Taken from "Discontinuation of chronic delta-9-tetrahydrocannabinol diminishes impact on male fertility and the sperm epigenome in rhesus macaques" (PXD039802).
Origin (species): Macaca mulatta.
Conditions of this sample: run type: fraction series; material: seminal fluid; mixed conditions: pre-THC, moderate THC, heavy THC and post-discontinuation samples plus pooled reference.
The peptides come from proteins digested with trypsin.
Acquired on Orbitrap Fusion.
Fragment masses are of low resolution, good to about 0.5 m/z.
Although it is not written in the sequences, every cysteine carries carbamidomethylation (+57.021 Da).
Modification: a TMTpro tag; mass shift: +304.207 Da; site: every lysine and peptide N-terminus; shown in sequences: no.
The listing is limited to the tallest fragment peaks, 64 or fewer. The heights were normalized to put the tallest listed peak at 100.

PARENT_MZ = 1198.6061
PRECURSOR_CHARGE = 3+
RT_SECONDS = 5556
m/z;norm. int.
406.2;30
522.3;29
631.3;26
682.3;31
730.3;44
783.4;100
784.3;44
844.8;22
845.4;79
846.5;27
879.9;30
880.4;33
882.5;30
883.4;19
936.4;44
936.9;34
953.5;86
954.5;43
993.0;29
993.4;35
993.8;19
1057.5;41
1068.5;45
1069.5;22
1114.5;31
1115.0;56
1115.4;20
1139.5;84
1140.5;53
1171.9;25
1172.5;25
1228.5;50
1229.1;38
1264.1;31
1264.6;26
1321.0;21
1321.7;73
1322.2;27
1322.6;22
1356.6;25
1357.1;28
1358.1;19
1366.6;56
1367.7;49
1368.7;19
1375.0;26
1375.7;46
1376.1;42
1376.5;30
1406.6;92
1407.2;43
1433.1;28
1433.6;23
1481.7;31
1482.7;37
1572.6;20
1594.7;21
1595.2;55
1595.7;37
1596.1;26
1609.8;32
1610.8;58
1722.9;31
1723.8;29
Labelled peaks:
522.3 → y2 +AK
682.3 → y3 +C
783.4 → y4 +T
882.5 → y5 +V
953.5 → y6 +A
1068.5 → y7 +D
1139.5 → y8 +A
1366.6 → y10 +NI
1481.7 → y11 +D
1609.8 → y12 +Q
1722.9 → y13 +L
1375.7 → y22²⁺
1433.1 → y23²⁺ +N(deam)
1482.7 → y24²⁺ +V
1595.2 → y27²⁺ +PGA
406.2 → b1 +T
631.3 → b4 +PGA
730.3 → b5 +V
845.4 → b6 +N(deam)
844.8 → b13²⁺
880.4 → b14²⁺ +A
936.4 → b15²⁺ +L
993.4 → b16²⁺ +L
1057.5 → b17²⁺ +Q
1115.0 → b18²⁺ +D
1171.9 → b19²⁺ +N
1228.5 → b20²⁺ +I
1264.1 → b21²⁺ +A
1321.0 → b22²⁺ +D
1357.1 → b23²⁺ +A
1406.6 → b24²⁺ +V
1572.6 → b27²⁺ +TCA
784.3 → y4+i
846.5 → b6+i
883.4 → y5+i
954.5 → y6+i
1069.5 → y7+i
1140.5 → y8+i
1367.7 → y10+i
1723.8 → y13+i
Potential peptides: {"TPGAVN(deam)ACHISCNALLQDNIADAVTCAK": "very likely", "TPGAVNACHISCN(deam)ALLQDNIADAVTCAK": "long shot"}
PTMs: deamidation on N6
Formula: C138[13C]14H251N39[15N]4O50S3
Intensity explained: 69%
Taxon: Macaca mulatta